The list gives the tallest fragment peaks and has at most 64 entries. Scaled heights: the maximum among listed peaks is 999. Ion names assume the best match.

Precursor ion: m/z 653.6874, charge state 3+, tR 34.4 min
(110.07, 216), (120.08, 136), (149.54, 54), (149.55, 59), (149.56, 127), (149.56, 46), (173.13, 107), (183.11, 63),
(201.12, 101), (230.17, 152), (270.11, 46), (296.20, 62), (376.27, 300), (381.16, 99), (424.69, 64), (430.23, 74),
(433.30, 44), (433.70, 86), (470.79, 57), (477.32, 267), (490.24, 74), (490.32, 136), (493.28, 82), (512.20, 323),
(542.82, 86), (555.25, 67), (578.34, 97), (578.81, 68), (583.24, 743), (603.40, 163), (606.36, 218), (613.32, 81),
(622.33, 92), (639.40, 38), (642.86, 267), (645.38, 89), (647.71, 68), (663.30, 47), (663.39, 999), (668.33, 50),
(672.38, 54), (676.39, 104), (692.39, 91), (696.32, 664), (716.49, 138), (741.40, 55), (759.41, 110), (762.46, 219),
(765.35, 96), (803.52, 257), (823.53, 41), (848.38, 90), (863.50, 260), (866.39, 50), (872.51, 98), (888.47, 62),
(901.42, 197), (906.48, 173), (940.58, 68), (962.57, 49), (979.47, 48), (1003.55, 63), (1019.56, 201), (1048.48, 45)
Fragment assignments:
  376.27 y1
  477.32 y2
  606.36 y3
  663.39 y4
  762.46 y5
  863.50 y6
  962.57 y7
  381.16 b1
  512.20 b2
  583.24 b3
  696.32 b4
  645.38 y4-H2O
  765.35 b5-H2O
  866.39 b6-H2O
  979.47 b7-H2O
  555.25 a3
  668.33 a4
  173.13 LS-CO internal
  183.11 LS-H2O internal
  201.12 LS internal
  230.17 tag ion
Peptide call: (tmt)-C(triox)MALSTLVTVGETK(tmt)
Est. probability: 90%
Formula: C77[13C]8H149N17[15N]2O28S2; Precursor mass error: -3.4 ppm; Protein: methylmalonate-semialdehyde dehydrogenase (CoA acylating) (CTHT_0053600, G0SBH5); Protein positions: 370-383; Organism: Chaetomium thermophilum; Measured neutral mass: 1958.040 Da; Residues whose order the peaks leave open: S5-L7

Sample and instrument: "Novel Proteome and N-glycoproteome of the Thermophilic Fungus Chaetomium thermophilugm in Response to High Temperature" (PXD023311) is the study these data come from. Taxon: Thermochaetoides thermophila. Mycelium ground in liquid nitrogen, phenol extraction, trypsin digestion, TMT-10plex labelling, high-pH reversed-phase fractionation; HILIC glycopeptide enrichment with PNGase F deglycosylation; nanoLC-MS/MS data-dependent acquisition on Orbitrap. Digestion protease: trypsin. Fragmentation by HCD; spectra measured on Q Exactive Plus.